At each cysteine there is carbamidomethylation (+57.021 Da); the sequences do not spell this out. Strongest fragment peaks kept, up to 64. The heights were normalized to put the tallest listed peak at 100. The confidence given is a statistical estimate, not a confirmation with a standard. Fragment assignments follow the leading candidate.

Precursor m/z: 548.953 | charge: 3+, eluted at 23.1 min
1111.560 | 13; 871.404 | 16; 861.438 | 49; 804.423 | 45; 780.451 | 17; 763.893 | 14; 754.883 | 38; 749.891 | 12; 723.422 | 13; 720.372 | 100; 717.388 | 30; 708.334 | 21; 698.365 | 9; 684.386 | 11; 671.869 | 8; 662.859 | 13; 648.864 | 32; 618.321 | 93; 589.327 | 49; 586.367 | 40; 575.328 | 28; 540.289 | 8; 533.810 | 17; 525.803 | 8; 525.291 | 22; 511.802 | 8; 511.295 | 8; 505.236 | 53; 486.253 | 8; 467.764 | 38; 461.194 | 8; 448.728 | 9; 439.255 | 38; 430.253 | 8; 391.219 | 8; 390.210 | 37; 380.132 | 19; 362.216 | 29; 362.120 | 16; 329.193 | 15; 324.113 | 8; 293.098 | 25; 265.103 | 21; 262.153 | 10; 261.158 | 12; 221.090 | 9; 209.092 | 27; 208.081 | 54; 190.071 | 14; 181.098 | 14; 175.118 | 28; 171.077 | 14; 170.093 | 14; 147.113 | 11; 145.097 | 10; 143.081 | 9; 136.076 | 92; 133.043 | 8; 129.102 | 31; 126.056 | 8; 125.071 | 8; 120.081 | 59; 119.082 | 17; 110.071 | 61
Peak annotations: 505.24 (y8++), 329.19 (b3 +TAR), 262.15 (b5++ +PP), 525.29 (b9++), 589.33 (b10++ +Q), 662.86 (b11++ +F), 763.89 (y13-NH3++), 754.88 (b13-NH3++), 145.10 (a2), 120.08 (Imm-F)
Top hit: TARPPLREQQFNST (prob. 80%) / something unlisted (prob. 20%)
Measured neutral mass: 1643.837 Da

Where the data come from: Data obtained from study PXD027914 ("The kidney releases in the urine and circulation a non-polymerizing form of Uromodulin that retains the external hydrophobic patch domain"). Source species: Homo sapiens. The sample: material: urine; method: Orbitrap Exploris 480, FAIMS 3 compensation voltages, 180 min gradient. Cleaved with trypsin. The experiment used HCD for fragmentation.